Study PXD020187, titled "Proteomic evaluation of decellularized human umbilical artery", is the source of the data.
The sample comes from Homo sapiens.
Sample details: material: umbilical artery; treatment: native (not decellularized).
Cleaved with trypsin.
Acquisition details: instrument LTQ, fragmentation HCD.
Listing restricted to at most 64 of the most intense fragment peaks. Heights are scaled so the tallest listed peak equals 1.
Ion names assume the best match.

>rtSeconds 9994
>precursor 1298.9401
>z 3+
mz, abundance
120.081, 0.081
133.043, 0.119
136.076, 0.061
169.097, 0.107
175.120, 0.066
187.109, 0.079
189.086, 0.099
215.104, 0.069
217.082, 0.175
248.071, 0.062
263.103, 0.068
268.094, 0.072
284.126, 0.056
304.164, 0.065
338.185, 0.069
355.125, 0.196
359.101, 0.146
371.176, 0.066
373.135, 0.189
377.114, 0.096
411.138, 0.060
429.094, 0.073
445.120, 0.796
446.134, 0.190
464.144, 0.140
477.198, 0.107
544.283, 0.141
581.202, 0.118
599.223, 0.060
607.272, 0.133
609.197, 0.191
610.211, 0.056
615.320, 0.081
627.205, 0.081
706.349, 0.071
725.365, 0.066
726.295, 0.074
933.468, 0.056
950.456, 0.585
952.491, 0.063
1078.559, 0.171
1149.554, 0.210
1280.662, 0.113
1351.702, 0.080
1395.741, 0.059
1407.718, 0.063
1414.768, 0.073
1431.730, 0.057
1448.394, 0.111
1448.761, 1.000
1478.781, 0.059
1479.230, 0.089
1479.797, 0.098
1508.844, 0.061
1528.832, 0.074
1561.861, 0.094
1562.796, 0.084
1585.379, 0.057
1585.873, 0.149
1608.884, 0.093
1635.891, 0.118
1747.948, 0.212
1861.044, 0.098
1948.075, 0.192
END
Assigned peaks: 950.456 y(8), 1149.554 y(10), 609.197 b(5)-H2O, 446.134 b(4)-H2O, 217.082 b(2), 359.101 b(3)-H2O, 464.144 b(4), 607.272 y(5), 133.043 imm(C(cam)), 189.086 a(2), 377.114 b(3), 120.081 imm(F), 627.205 b(5), 706.349 y(6), 338.185 ISH internal, 175.120 y(1), 371.176 PAMA internal, 304.164 y(2), 136.076 imm(Y)
Best hit: DTC[+57.0215]SYVNVEDVSGAISHLSLGEIPAMAQPFVSSEER
Est. probability: 90%
Modifications: carbamidomethylation on C3
Molecular formula: C166H260N44O60S2
Monoisotopic mass: 3893.8088 Da
Explained intensity: 31%
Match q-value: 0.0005
Protein's organism: Homo sapiens
Measured neutral mass: 3893.798 Da
Residues the ladder does not order: D1-T2, V6-M26, A27-Q28, P29-F30, S32-E34